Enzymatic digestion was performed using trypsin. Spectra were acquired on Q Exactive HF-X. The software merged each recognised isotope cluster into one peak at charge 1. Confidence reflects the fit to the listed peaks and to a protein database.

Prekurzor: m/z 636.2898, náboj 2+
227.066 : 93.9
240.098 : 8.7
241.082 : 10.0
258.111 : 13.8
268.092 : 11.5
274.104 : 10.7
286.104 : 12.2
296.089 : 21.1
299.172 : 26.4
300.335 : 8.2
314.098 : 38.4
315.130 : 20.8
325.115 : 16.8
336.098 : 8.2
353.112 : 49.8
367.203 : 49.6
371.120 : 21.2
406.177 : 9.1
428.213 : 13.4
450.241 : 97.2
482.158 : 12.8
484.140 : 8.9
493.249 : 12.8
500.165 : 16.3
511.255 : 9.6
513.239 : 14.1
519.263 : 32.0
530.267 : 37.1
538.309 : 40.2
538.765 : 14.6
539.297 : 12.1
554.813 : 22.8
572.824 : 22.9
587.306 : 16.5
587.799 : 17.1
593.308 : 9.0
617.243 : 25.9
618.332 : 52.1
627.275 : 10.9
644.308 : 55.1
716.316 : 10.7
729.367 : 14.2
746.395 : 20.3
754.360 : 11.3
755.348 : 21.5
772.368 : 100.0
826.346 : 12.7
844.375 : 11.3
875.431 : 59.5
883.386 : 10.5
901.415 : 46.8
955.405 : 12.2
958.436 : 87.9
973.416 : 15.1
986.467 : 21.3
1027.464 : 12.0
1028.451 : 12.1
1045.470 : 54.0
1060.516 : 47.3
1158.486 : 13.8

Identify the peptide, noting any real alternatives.
  IGQEQVS[+79.9663]PGDR[+6.0201] (confident, 99%)

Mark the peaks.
{"450.241": "y4", "617.243": "y5 +S[+79.9663]", "716.316": "y6 +V", "844.375": "y7 +Q", "973.416": "y8 +E", "1158.486": "y10 +GQ", "299.172": "b3 +IGQ", "428.213": "b4 +E", "519.263": "y5-H3PO4", "618.332": "y6-H3PO4", "746.395": "y7-H3PO4", "826.346": "y7-H2O", "875.431": "y8-H3PO4", "955.405": "y8-H2O", "1060.516": "y10-H3PO4", "587.306": "p-H3PO4²⁺", "627.275": "p-H2O²⁺", "315.130": "int GQE"}